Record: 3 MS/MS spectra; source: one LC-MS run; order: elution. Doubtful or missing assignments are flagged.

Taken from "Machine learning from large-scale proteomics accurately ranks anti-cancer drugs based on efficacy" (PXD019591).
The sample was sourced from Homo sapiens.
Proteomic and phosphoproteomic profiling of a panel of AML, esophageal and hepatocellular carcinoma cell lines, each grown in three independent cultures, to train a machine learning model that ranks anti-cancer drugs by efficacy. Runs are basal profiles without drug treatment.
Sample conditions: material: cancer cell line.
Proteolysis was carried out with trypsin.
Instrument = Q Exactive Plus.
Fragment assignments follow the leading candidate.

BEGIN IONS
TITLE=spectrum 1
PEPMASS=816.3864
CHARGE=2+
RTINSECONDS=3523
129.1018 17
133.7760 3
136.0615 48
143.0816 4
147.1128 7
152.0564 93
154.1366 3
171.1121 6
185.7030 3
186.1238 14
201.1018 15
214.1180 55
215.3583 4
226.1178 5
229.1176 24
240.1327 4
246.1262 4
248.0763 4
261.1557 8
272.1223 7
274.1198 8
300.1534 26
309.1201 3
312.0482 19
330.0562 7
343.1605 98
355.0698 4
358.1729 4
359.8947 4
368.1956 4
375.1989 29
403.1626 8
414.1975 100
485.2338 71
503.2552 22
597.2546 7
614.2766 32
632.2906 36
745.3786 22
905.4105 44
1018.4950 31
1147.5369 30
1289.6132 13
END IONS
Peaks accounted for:
147.1128: y1
261.1557: y2
375.1989: y3
503.2552: y4
745.3786: y6
905.4105: y7
1018.4950: y8
1147.5369: y9
1289.6132: y11
214.1180: b2
343.1605: b3
414.1975: b4
485.2338: b5
614.2766: b6
129.1018: y1-H2O
358.1729: y3-NH3
186.1238: a2
143.0816: AA internal
229.1176: VE internal
246.1262: LC(+57.02)-CO internal
272.1223: EAA internal
274.1198: LC(+57.02) internal
300.1534: VEA internal
403.1626: ELC(+57.02) internal
Match: (+43.01)-AVEAAELC(+57.02)LEQNNK, probable
Monoisotopic mass: 1630.7621 Da

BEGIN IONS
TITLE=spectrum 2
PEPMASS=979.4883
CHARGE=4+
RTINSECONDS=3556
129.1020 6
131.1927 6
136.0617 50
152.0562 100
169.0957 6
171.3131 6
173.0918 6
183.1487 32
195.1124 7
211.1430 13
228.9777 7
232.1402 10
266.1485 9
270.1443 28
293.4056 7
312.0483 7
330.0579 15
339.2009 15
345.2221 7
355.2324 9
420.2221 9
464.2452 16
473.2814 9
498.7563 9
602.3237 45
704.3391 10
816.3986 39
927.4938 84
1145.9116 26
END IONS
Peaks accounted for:
232.1402: y2
345.2221: y3
473.2814: y4
602.3237: y5
927.4938: y8
464.2452: y8²⁺
173.0918: b2
270.1443: b3
498.7563: y9-H2O²⁺
816.3986: y15-NH3²⁺
169.0957: AP internal
183.1487: PL-CO internal
195.1124: PP internal
211.1430: PL internal
266.1485: PPA internal
339.2009: PLQ internal
420.2221: PPPQ internal
Match: TAPLPPAS(+79.97)QTTPLQMALN(+0.98)GKPAPPPQSQSPEVEQLGR, uncertain; else TAPLPPASQTTPLQMALNGKPAPPPQSQS(+79.97)PEVEQLGR picked at isotope +1, outside chance

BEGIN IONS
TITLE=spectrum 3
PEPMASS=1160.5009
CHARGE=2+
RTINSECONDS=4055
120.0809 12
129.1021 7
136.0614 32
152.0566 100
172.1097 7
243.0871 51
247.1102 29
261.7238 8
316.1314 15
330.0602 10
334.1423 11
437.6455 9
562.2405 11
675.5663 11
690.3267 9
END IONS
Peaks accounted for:
247.1102: y2
316.1314: y3-H3PO4
120.0809: imm. F
Match: SLSFEMQQDELIEKPMS(+79.97)PM, outside chance; else SLS(+79.97)FEMQQDELIEKPMSPM, outside chance; else S(+79.97)LSFEMQQDELIEKPMSPM, outside chance